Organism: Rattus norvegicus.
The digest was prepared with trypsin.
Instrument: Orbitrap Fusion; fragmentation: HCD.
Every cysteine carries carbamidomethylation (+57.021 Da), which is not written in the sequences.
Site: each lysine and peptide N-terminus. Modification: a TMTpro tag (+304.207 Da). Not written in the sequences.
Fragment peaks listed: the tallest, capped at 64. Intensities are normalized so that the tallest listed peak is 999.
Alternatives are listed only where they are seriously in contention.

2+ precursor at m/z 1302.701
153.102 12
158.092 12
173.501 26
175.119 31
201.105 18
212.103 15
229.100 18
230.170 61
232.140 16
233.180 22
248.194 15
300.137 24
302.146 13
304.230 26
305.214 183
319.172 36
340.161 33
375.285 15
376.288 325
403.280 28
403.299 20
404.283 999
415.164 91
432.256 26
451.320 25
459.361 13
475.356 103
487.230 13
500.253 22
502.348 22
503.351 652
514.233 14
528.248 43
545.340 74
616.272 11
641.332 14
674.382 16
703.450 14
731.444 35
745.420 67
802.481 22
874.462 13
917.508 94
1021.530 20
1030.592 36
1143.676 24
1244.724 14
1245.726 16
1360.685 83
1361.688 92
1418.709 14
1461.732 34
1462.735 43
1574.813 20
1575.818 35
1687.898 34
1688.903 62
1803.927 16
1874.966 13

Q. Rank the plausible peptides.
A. VVPMADIITPNQFEAELLSGR
Reliability: 99%
Competing matches: none close

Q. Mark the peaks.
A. 404.283 -> b1; 503.351 -> b2; 376.288 -> a1; 305.214 -> intact tag; 475.356 -> a2; 917.508 -> b6; 1361.688 -> y12 iso1; 415.164 -> internal PMAD; 1360.685 -> y12; 545.340 -> y5; 745.420 -> y7; 1688.903 -> y15 iso1; 1462.735 -> y13 iso1; 528.248 -> internal PMADI; 319.172 -> y3; 1030.592 -> b7; 1575.818 -> y14 iso1; 731.444 -> b4; 1461.732 -> y13; 1687.898 -> y15; 340.161 -> internal PNQ; 175.119 -> y1; 432.256 -> y4; 300.137 -> internal PMA; 1143.676 -> b8; 802.481 -> b5; 1574.813 -> y14; 1021.530 -> y9; 201.105 -> internal PM-CO; 229.100 -> internal PM; 1245.726 -> b9 iso1; 674.382 -> y6; 232.140 -> y2; 212.103 -> internal PN; 703.450 -> a4; 1244.724 -> b9; 641.332 -> internal PMADII; 487.230 -> internal PNQF; 302.146 -> y3-NH3; 874.462 -> y8; 158.092 -> y1-NH3; 616.272 -> internal PNQFE